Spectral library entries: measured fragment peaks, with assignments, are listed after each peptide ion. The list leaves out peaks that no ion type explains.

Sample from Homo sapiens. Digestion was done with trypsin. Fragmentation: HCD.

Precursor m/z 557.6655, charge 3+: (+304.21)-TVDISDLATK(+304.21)
<pre>
298.140;5 <int DIS-18>
303.201;5 <y3-18(2+)>
305.215;17 <tag ion>
316.150;3 <int DIS>
406.263;14 <b1>
451.321;91 <y1>
505.332;22 <b2>
552.368;42 <y2>
605.396;14 <y3-18>
620.358;100 <b3>
623.406;22 <y3>
733.442;12 <b4>
802.463;3 <b5-18>
820.478;3 <b5>
917.490;4 <b6-18>
935.501;43 <b6>
</pre>
Assignment confidence: 99%

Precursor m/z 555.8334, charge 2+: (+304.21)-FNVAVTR
<pre>
112.087;11 <imm(R-17)>
120.081;7 <imm(F)>
158.092;16 <y1-17>
175.119;100 <y1>
259.140;31 <y2-17>
276.166;15 <y2>
285.156;12 <int NVA>
305.215;22 <tag ion>
358.208;6 <y3-17>
375.235;7 <y3>
424.290;7 <a1>
446.271;12 <y4>
452.284;14 <b1>
545.340;7 <y5>
566.326;53 <b2>
637.402;10 <a3>
642.354;13 <y6-17>
659.379;18 <y6>
665.395;50 <b3>
736.431;65 <b4>
835.499;17 <b5>
</pre>
Assignment confidence: 99%

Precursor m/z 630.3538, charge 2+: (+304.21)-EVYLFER
<pre>
112.087;10 <imm(R-17)>
120.081;40 <imm(F)>
136.075;62 <imm(Y)>
158.092;15 <y1-17>
175.119;100 <y1>
287.134;6 <y2-17>
304.160;7 <y2>
305.215;34 <tag ion>
406.261;5 <a1>
434.203;9 <y3-17>
434.258;19 <b1>
505.330;6 <a2>
533.326;17 <b2>
564.310;5 <y4>
696.391;30 <b3>
727.373;6 <y5>
809.477;19 <b4>
826.442;20 <y6>
</pre>
Assignment confidence: 99%